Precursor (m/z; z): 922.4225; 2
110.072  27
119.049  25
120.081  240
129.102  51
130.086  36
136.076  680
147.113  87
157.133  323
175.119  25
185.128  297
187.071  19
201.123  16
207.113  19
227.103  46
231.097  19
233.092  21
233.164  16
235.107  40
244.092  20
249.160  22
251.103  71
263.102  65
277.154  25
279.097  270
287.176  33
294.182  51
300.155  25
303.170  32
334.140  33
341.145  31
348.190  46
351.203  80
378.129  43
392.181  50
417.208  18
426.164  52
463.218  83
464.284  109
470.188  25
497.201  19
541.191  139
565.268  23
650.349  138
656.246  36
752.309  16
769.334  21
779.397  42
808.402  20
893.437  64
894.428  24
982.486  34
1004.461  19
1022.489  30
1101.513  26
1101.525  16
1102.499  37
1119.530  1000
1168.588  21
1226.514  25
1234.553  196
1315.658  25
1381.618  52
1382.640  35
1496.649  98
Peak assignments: 120.081 (imm. F), 129.102 (y_1-H2O+), 130.086 (y_1-NH3+), 136.076 (imm. Y), 147.113 (y_1+), 157.133 (a_2+), 185.128 (b_2+), 187.071 (int(EG)), 227.103 (int(PE)), 235.107 (int(DF-CO)), 244.092 (int(EN)), 251.103 (int(YD-CO)), 263.102 (int(DF)), 277.154 (y_2-NH3+), 279.097 (int(YD)), 294.182 (y_2+), 300.155 (int(GEL)), 341.145 (int(PEN)), 348.190 (b_3+), 351.203 (y_3+), 378.129 (int(DFD)), 392.181 (int(LYD)), 426.164 (int(YDF)), 463.218 (b_4+), 464.284 (y_4+), 470.188 (int(PENE)), 541.191 (int(YDFD)), 650.349 (y_6+), 779.397 (y_7+), 893.437 (y_8+), 1004.461 (y_9-H2O+), 1022.489 (y_9+), 1101.525 (y_10-H2O+), 1102.499 (y_10-NH3+), 1119.530 (y_10+), 1234.553 (y_11+), 1381.618 (y_12+), 1496.649 (y_13+)
Suggested sequence: ALYDFDPENEGELGFK
Conf.: secure, 99%
Modifications: none
Mass error: -0.4 ppm
Bonds covered: 13 of 15
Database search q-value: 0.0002
Measured neutral mass: 1842.830 Da

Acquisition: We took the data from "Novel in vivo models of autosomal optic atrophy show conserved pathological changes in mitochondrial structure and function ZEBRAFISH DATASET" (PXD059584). Sample species: Danio rerio. Sample conditions: material: larval heads. Enzyme: trypsin. Spectra from Q Exactive. Fragment peaks have been charge-reduced to 1+ wherever their charge could be determined.